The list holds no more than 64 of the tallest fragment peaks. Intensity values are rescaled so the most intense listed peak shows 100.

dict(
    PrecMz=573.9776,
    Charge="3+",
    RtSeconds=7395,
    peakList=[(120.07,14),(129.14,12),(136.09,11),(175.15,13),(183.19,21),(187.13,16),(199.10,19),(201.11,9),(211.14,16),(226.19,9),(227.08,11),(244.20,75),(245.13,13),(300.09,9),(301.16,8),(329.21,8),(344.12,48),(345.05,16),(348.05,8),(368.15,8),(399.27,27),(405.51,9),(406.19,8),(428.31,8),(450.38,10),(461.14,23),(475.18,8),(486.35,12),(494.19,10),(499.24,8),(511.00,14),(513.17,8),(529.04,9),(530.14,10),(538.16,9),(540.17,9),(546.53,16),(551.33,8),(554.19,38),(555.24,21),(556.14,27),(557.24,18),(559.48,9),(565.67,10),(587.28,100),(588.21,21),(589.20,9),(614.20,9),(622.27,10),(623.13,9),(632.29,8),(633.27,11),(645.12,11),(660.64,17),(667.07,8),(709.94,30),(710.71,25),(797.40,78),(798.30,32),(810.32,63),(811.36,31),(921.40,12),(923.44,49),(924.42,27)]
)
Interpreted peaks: y5 = 587.28 | y7 = 797.40 | y2 = 244.20 | b9 = 810.32 | b10 = 923.44 | y7 13C = 798.30 | b9 13C = 811.36 | b10 13C = 924.42 | y7++ = 399.27 | y5 13C = 588.21 | b11++ = 511.00 | y2-NH3 = 227.08 | b7 = 622.27 | b9++ = 406.19
Leading candidate: APVGPVTMGLPLPMDPK (fairly high, 90%)
Modified residues: none | Formula: C78H130N18O21S2 | Share of listed intensity explained: 44% | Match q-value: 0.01 | Order taken from the database: A1-T7, M8-G9, P13-D15, P16-K17

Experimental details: The proteins underwent trypsin digestion. Method used for fragmentation: HCD. Fragments were measured at unit resolution, so match them within 0.5 m/z.